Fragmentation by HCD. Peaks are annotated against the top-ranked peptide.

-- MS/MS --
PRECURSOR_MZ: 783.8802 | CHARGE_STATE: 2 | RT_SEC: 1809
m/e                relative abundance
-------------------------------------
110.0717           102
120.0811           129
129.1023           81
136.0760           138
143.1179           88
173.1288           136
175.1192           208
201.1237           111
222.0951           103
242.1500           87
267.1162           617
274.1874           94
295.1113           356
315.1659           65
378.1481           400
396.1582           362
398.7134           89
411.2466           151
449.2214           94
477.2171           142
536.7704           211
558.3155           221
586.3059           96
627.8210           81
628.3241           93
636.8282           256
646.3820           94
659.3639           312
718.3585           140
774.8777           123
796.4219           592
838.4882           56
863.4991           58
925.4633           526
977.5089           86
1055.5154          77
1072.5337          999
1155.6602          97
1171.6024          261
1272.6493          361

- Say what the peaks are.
  110.0717 is Imm-H; 120.0811 is Imm-F; 136.0760 is Imm-Y; 173.1288 is internal TV-CO; 175.1192 is y1; 201.1237 is internal TV; 267.1162 is a2; 274.1874 is y2; 295.1113 is b2; 378.1481 is b3-H2O; 396.1582 is b3; 398.7134 is y6++; 411.2466 is y3; 477.2171 is b4-H2O; 536.7704 is y8++; 558.3155 is y4; 586.3059 is y9++; 627.8210 is y10-H2O++; 628.3241 is y10-H2O++ iso1; 636.8282 is y10++; 659.3639 is y5; 718.3585 is y11++; 774.8777 is parent-H2O++; 796.4219 is y6; 925.4633 is y7; 1055.5154 is y8-NH3; 1072.5337 is y8; 1171.6024 is y9; 1272.6493 is y10

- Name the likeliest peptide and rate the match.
  MYTVFEHTFHVR, probability 0.99